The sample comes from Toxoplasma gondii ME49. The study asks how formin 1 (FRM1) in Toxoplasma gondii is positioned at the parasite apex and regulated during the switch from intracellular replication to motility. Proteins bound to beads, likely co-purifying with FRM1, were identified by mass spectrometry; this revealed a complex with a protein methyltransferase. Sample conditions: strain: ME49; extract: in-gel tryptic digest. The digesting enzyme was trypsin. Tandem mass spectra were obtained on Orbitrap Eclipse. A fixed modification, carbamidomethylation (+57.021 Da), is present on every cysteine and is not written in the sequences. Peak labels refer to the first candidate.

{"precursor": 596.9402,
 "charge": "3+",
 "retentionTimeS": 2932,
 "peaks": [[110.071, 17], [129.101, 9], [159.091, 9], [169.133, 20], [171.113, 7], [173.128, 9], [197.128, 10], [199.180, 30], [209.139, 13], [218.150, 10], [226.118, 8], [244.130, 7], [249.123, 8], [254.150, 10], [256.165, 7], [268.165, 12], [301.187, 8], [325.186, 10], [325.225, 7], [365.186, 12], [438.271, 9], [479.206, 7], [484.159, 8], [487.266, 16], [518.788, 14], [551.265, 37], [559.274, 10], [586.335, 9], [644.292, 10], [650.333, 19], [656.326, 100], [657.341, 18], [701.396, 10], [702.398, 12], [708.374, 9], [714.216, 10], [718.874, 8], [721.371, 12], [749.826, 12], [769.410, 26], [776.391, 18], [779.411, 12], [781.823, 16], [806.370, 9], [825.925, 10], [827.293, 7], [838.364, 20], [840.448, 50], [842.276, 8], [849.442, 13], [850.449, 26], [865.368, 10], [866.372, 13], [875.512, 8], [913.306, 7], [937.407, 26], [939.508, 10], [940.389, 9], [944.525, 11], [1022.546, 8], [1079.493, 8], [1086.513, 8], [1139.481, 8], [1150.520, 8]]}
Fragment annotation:
- y2, 218.150
- y3, 365.186
- y4, 551.265
- y5, 650.333
- y6, 721.371
- y9, 1079.493
- y10, 1150.520
- y11²⁺, 644.292
- y13²⁺, 781.823
- y14²⁺, 838.364
- b8, 940.389
- b10, 1139.481
- y1-H2O, 129.101
- y3-CH4SO, 301.187
- y4-CH4SO, 487.266
- y5-CH4SO, 586.335
- y13-CH4SO²⁺, 749.826
- y14-CH4SO²⁺, 806.370
- a2, 199.180
- internal DCHA, 484.159
- imm H, 110.071
- imm W, 159.091
Call: ILDCHADDQAVWM[Oxidation]AK - very high, 99%
Calculated monoisotopic mass: 1787.7971 Da
Precursor mass error: +0.9 ppm
Explained intensity: 33%
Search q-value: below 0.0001
Source protein: Uncharacterized protein (TGME49_313380, A0A125YKB4)
Organism: Toxoplasma gondii
Precursor neutral mass: 1787.799 Da
Residues whose order the peaks leave open: D3-C4, A14-K15